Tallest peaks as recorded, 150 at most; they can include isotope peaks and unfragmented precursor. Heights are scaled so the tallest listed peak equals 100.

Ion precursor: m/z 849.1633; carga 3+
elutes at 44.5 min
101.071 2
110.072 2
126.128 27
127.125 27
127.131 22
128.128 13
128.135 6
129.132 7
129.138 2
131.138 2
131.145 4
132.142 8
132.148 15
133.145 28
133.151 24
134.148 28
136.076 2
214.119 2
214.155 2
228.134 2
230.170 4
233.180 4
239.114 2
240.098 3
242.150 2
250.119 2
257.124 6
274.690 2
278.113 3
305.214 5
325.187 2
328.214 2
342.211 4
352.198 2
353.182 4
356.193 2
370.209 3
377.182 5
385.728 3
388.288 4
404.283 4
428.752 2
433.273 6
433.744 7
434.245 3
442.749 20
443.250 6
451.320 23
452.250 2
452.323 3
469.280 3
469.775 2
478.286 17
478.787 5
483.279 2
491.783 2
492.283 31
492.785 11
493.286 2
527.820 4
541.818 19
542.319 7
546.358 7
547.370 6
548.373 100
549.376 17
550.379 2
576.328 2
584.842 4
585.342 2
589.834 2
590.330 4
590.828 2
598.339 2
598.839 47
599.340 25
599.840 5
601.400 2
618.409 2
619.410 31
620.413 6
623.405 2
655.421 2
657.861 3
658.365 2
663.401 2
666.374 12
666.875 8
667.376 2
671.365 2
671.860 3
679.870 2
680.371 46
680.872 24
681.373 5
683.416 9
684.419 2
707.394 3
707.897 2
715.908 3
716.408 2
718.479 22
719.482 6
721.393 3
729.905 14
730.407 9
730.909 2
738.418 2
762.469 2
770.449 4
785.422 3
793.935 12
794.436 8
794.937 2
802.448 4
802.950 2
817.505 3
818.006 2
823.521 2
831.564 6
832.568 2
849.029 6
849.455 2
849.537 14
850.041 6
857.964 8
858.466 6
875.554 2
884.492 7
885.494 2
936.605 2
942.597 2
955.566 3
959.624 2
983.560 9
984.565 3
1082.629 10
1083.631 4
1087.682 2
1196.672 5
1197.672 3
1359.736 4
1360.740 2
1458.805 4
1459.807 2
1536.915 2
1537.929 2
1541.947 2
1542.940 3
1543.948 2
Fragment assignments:
immonium Q	101.071
immonium H	110.072
reporter ion	126.128
reporter ion	127.125
reporter ion	127.131
reporter ion	128.128
reporter ion	128.135
reporter ion	129.132
reporter ion	129.138
reporter ion	131.138
reporter ion	131.145
reporter ion	132.142
reporter ion	132.148
reporter ion	133.145
reporter ion	133.151
reporter ion	134.148
immonium Y	136.076
internal-NV	214.119
internal-QI-CO	214.155
internal-VQ	228.134
internal-QI	242.150
internal-NY-CO	250.119
internal-QQ	257.124
y2++	274.690
internal-NY	278.113
whole tag	305.214
b3++	342.211
internal-VQQ	356.193
internal-QQI	370.209
internal-VNY	377.182
b4++	385.728
b1	433.273
b5-H2O++	433.744
b5-H2O++ 13C	434.245
b5++	442.749
b5++ 13C	443.250
y1	451.320
y1 13C	452.323
internal-VQQI	469.280
b6-H2O++	483.279
b6++	492.283
b6++ 13C	492.785
b6++ 13C2	493.286
b7++	541.818
b7++ 13C	542.319
b2	546.358
y2	548.373
y2 13C	549.376
y2 13C2	550.379
b8-H2O++	589.834
b8-NH3++	590.330
b8-NH3++ 13C	590.828
b8++	598.839
b8++ 13C	599.340
b8++ 13C2	599.840
y3-H2O	601.400
y3	619.410
y3 13C	620.413
a3	655.421
y15+++	667.376
b9-H2O++	671.365
b9-NH3++	671.860
b9++	680.371
b9++ 13C	680.872
b9++ 13C2	681.373
b3	683.416
b3 13C	684.419
y4	718.479
y4 13C	719.482
b10-NH3++	721.393
b10++	729.905
b10++ 13C	730.407
b10++ 13C2	730.909
b4	770.449
b11-NH3++	785.422
b11++	793.935
b11++ 13C	794.436
b11++ 13C2	794.937
y5	831.564
y5 13C	832.568
b12++	857.964
b12++ 13C	858.466
b5	884.492
b5 13C	885.494
y6-NH3	942.597
a6	955.566
y6	959.624
b6	983.560
b6 13C	984.565
b7	1082.629
b7 13C	1083.631
y7	1087.682
b8	1196.672
b8 13C	1197.672
b9	1359.736
b9 13C	1360.740
b10	1458.805
b10 13C	1459.807
Leading candidate: [TMTpro]-QLHSNVVNYVQQIVAPK[TMTpro]
ID confidence: 99%
Modified residues: a TMTpro tag on the N-terminus and a TMTpro tag on K17
Theoretical neutral mass: 2544.4673 Da
Precursor mass error: +0.3 ppm
Bond coverage: 16 of 16
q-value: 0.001
From protein: Aminopeptidase B (RNPEP, Q9H4A4)
Residues: 632-648
Organism: Homo sapiens
Measured neutral mass: 2544.468 Da
Peptide ends: one end was not made by the enzyme

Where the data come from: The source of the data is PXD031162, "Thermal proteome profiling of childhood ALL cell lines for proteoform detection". The sample was obtained from Homo sapiens. The sample: material: cells; health: childhood B cell precursor acute lymphoblastic leukemia; extract: soluble protein after heat treatment; fraction: 56. Protein cleavage by trypsin. Instrument used: Q Exactive HF. Fragmentation used: HCD.